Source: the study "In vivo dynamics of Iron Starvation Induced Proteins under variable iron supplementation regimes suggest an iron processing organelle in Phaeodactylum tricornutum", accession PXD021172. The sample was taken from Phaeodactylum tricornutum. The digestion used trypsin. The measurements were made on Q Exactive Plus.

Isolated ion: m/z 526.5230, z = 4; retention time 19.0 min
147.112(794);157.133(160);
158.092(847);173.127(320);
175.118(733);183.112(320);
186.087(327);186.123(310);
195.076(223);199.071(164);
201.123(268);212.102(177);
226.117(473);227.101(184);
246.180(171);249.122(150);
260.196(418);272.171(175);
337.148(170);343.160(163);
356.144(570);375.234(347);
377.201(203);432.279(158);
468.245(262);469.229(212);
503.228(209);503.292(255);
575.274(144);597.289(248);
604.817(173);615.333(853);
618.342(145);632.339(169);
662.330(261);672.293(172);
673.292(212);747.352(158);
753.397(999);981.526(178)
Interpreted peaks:
147.112	y(1)
260.196	y(2)
615.333	y(5)
186.123	b(1)
158.092	b(2)-18^2+
356.144	int(PEE)
469.229	int(PEEI)
First choice: [+57.0215]-KFENAKDDLQNKPEEIK
Est. probability: 0.25
Could also be: K[+57.0215]FENAKDDLQNKPEEIK 0.05
The doubt is over which residue is modified.
Observed mass: 2102.063 Da